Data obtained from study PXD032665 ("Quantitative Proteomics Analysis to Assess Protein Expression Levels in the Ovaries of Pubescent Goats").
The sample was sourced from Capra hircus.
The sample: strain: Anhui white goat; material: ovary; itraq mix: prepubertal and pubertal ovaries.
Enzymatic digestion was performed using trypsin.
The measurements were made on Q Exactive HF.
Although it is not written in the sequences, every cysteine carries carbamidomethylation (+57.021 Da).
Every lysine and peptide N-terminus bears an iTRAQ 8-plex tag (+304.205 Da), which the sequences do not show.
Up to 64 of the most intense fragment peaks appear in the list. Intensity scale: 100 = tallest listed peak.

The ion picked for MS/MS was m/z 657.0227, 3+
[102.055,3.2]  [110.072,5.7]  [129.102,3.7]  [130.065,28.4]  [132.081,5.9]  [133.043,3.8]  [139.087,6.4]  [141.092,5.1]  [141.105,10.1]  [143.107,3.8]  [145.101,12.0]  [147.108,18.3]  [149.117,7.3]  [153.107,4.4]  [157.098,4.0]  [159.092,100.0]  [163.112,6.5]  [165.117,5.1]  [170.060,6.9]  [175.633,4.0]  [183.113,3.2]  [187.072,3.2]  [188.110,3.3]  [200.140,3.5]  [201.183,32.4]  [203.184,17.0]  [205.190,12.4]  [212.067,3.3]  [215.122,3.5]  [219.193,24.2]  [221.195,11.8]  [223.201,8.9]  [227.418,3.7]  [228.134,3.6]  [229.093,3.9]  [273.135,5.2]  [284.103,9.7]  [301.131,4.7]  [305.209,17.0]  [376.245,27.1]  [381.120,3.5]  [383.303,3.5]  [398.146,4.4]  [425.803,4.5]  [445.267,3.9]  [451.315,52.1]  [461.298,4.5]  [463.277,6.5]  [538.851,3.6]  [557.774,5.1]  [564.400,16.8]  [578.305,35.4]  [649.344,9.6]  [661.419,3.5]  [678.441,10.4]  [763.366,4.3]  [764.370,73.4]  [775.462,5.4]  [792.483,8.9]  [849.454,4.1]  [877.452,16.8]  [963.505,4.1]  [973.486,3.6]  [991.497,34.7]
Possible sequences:
- ASDADLNWNNLK [99%]
PTMs: only the fixed ones
Molecular formula: C72[13C]14H137N23[15N]2O27
Calculated mass: 1968.0526 Da
Mass error: -3.2 ppm
Intensity explained: 58%
Bonds covered: 11 of 11
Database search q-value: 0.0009
Observed mass: 1968.046 Da
Order not fixed by the main ion series: none
Marked peaks: imm W = 159.09 | internal DA = 187.07 | internal LN-28 = 200.14 | internal LN = 228.13 | internal NN = 229.09 | whole tag = 305.21 | b1 = 376.25 | b2-18 = 445.27 | y1 = 451.32 | b2 = 463.28 | y2 = 564.40 | b3 = 578.31 | b4 = 649.34 | y3-17 = 661.42 | y3 = 678.44 | b5 = 764.37 | y4-17 = 775.46 | y4 = 792.48 | a6 = 849.45 | b6 = 877.45 | a7 = 963.51 | b7-18 = 973.49 | b7 = 991.50